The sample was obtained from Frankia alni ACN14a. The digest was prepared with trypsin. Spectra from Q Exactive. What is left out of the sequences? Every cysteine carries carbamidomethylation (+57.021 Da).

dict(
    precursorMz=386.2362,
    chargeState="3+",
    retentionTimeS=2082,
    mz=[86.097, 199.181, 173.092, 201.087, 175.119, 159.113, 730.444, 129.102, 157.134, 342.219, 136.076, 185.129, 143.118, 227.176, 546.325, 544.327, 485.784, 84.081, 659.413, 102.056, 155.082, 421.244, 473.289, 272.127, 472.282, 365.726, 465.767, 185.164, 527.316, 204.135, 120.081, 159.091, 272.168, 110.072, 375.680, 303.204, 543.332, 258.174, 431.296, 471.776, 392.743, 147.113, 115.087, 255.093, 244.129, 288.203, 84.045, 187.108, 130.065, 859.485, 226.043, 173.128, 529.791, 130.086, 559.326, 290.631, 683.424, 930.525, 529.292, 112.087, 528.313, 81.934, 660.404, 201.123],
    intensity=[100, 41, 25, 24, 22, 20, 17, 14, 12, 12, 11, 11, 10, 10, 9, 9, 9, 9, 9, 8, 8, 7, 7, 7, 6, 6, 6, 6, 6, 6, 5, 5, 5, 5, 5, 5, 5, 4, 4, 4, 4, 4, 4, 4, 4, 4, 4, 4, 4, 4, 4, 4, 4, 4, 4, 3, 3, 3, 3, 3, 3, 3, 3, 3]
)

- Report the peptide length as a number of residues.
  11 amino acid residues.

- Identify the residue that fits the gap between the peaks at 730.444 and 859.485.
  The spacing of 129.041 matches glutamate (E), whose residue mass is 129.043.

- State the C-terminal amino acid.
  K, that is, lysine.

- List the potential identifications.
  - LIAEALDKVGK [0.99]

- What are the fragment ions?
  147.113 y1, 204.135 y2, 303.204 y3, 431.296 y4, 546.325 y5, 659.413 y6, 730.444 y7, 365.726 y7(2+), 859.485 y8, 930.525 y9, 465.767 y9(2+), 227.176 b2, 129.102 y1-H2O, 130.086 y1-NH3, 187.108 y2-NH3, 528.313 y5-H2O, 529.292 y5-NH3, 421.244 y8-H2O(2+), 199.181 a2, 157.134 int IA-CO, 173.092 int AE-CO, 185.129 int IA, 201.087 int AE, 244.129 int DK, 272.127 int AEA, 84.045 immonium E-H2O, 84.081 immonium K-NH3, 86.097 immonium L/I, 102.056 immonium E

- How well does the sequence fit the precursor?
  The theoretical value, m/z 386.2361, yields a relative error of +0.4 ppm.

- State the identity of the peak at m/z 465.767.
  You are looking at y9(2+) at m/z 465.767, which corresponds to the last 9 residues (AEALDKVGK), charge 2+.

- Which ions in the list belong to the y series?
  y1, y2, y3, y4, y5, y6, y7, y8 and y9.